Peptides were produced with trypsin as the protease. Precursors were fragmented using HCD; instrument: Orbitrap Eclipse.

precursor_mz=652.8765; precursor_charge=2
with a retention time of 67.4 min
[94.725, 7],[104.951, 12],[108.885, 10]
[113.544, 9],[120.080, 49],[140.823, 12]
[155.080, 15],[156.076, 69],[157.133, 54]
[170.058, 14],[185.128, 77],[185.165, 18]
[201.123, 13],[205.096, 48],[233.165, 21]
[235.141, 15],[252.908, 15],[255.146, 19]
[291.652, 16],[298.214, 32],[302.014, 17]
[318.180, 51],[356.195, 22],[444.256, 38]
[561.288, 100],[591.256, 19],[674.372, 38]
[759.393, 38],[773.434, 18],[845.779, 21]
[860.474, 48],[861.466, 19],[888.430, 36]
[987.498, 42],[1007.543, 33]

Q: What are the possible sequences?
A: ALLFSVLPTESK (99%)

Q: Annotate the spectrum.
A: 561.288 = y5, 674.372 = y6, 773.434 = y7, 860.474 = y8, 1007.543 = y9, 185.128 = b2, 298.214 = b3, 157.133 = a2, 120.080 = F immonium

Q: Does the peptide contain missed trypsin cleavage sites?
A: No missed sites.

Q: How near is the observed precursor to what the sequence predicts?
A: Theoretical m/z 652.8767; mass error -0.2 ppm.

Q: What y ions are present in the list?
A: y5, y6, y7, y8 and y9.